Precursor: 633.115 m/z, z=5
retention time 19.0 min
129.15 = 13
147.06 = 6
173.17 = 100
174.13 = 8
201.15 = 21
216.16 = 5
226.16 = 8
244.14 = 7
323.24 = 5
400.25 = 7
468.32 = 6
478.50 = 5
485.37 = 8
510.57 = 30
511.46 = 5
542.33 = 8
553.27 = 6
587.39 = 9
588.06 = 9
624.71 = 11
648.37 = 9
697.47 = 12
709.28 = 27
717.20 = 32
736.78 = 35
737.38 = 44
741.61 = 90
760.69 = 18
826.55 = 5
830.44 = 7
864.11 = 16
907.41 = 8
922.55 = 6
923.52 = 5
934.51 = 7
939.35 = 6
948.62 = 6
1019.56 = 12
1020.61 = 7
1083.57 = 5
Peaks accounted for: 147.06 y1 | 485.37 y4 | 697.47 y6 | 922.55 y8 | 1019.56 y9 | 510.57 y9(2+) | 717.20 y13(2+) | 760.69 y14(2+) | 553.27 y15(3+) | 587.39 y16(3+) | 830.44 y22(3+) | 864.11 y23(3+) | 201.15 b2 | 129.15 y1-H2O | 468.32 y4-NH3 | 173.17 a2 | 1020.61 y9 13C
Match: SLENETLNKEEDCHSPTSKPPKPDQPLK
Estimated confidence: 90%
PTMs: none | Calculated monoisotopic mass: 3160.5347 Da | Backbone bonds with an ion: 12 of 27 | Source protein: Eukaryotic translation initiation factor 4B (Eif4b, Q8BGD9) | Species: Mus musculus | Neutral mass: 3160.539 Da | Stretches of unproven order: S1-L2, E3-E5, L7-D12, P16-K19, P21-K22, P23-D24, Q25-L27

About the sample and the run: The sample was taken from Mus musculus. Sample details: strain: TX1072 female embryonic stem cell line or derived clone; material: embryonic stem cell nuclear extract; extract: anti-FLAG immunoprecipitation, on-bead digest. enzyme=trypsin. Peptides were fragmented with HCD and the spectra were recorded on Orbitrap Fusion. Fragments were measured at unit resolution, so match them within 0.5 m/z.